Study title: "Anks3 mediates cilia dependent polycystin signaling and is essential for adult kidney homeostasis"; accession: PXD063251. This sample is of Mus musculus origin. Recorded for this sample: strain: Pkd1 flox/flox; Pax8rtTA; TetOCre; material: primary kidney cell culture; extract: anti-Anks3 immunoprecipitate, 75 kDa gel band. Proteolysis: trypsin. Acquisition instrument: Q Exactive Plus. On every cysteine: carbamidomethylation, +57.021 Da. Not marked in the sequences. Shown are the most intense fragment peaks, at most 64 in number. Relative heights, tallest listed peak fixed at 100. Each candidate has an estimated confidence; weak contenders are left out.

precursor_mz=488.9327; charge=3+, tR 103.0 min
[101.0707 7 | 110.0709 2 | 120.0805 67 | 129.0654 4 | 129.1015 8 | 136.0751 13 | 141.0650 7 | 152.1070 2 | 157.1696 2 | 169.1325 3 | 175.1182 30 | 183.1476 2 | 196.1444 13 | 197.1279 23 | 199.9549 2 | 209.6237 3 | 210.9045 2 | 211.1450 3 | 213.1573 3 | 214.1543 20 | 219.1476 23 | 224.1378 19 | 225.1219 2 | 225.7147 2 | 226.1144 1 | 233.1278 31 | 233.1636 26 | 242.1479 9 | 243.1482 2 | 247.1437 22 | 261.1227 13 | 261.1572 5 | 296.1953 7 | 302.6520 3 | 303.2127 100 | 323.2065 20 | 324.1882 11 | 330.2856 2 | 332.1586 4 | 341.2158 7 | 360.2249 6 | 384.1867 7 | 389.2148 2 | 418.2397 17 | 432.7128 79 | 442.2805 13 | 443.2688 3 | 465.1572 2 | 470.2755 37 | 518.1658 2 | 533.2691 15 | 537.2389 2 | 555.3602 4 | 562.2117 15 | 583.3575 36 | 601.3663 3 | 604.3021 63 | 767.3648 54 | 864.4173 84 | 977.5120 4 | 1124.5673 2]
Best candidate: QLVFLPYADDKR (prob. 0.99)
PTMs: none | Elemental formula: C68H105N17O19 | Backbone bonds with an ion: 9 of 11 | Protein's organism: Mus musculus | Peptide ends: one end was not made by the enzyme
Peak annotations: 175.1182 = y1 +R, 303.2127 = y2 +K, 418.2397 = y3 +D, 209.6237 = y3²⁺, 533.2691 = y4 +D, 604.3021 = y5 +A, 302.6520 = y5²⁺, 767.3648 = y6 +Y, 384.1867 = y6²⁺, 864.4173 = y7 +P, 432.7128 = y7²⁺, 1124.5673 = y9 +FL, 242.1479 = b2 +QL, 341.2158 = b3 +V, 601.3663 = b5 +FL, 224.1378 = b2-H2O, 225.1219 = b2-NH3, 323.2065 = b3-H2O, 324.1882 = b3-NH3, 470.2755 = b4-H2O, 583.3575 = b5-H2O, 101.0707 = a1, 214.1543 = a2, 183.1476 = int(LP-CO), 211.1450 = int(LP), 213.1573 = int(LV), 219.1476 = int(VF-CO), 233.1278 = int(PY-CO), 233.1636 = int(FL-CO), 247.1437 = int(VF), 261.1227 = int(PY), 261.1572 = int(FL), 332.1586 = int(PYA), 360.2249 = int(LVF), 465.1572 = int(YADD), 562.2117 = int(PYADD), 120.0805 = imm(F), 136.0751 = imm(Y)